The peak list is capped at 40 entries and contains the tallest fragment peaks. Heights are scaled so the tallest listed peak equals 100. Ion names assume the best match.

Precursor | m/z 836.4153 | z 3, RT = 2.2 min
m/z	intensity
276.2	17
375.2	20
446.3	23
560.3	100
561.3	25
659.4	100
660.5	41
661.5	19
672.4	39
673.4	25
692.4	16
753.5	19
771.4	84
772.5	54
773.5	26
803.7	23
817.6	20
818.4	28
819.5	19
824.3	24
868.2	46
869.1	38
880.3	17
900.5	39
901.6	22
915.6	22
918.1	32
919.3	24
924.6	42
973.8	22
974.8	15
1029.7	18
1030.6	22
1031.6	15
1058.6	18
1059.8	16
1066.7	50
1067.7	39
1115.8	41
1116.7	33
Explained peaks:
y2: 276.2
y3: 375.2
y4: 446.3
y5: 561.3
b7: 672.4
b8-H2O: 753.5
b8: 771.4
b8 M+1: 772.5
b17++: 868.2
b9: 900.5
b9 M+1: 901.6
b18-H2O++: 915.6
b18++: 924.6
b19++: 973.8
a11: 1030.6
b11: 1058.6
Hits:
- VDTGSVLVESAGE[Methyl]TM[Oxidation]NNIVDAVTR - very low
Neutral mass: 2506.224 Da

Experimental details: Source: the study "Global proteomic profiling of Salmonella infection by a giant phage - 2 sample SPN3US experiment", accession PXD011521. Cleavage enzyme: trypsin. The peptides were measured on LTQ Orbitrap Velos. Fragments were measured at unit resolution, so match them within 0.5 m/z.